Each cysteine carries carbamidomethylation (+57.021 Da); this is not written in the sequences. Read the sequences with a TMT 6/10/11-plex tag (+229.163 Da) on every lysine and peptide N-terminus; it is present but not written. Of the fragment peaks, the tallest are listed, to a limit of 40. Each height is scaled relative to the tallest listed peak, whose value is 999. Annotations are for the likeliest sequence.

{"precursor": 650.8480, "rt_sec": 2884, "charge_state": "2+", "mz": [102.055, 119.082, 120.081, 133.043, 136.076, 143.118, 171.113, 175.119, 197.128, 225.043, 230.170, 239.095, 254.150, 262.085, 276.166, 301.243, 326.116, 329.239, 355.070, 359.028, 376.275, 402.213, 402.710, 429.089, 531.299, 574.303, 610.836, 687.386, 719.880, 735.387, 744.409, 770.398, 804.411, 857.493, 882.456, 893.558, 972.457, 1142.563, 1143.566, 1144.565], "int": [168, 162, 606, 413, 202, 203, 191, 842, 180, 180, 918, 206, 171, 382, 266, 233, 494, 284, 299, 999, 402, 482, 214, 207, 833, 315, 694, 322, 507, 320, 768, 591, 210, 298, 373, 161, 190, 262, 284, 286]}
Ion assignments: 175.119 = y1 | 770.398 = y6 | 972.457 = y8 | 329.239 = b1 | 531.299 = b3 | 735.387 = b5 | 882.456 = b6 | 402.213 = y3-NH3 | 301.243 = a1 | 120.081 = immonium F | 230.170 = cleaved tag
Best match: VSDGFFPFR
Posterior probability: 0.99
Runners-up: n/a
Modified residues: only the fixed ones; Elemental formula: C60[13C]4H90N13[15N]O15; Monoisotopic mass: 1299.6815 Da; Cleavages seen: 5 of 8; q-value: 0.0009; Source protein: IMP cyclohydrolase (DQK91_04830, A0A6P1ZNU9); Residues: 369-377; Taxon: Oceanidesulfovibrio marinus; Measured neutral mass: 1299.681 Da; Order taken from the database: S2-D3, G4-F5, P7-F8

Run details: The sample analysed here came from Oceanidesulfovibrio marinus. Conditions of this sample: run type: fraction series; strain: CS1; material: cells. Proteins were proteolysed with trypsin. Precursors were fragmented using HCD; instrument: Q Exactive Plus.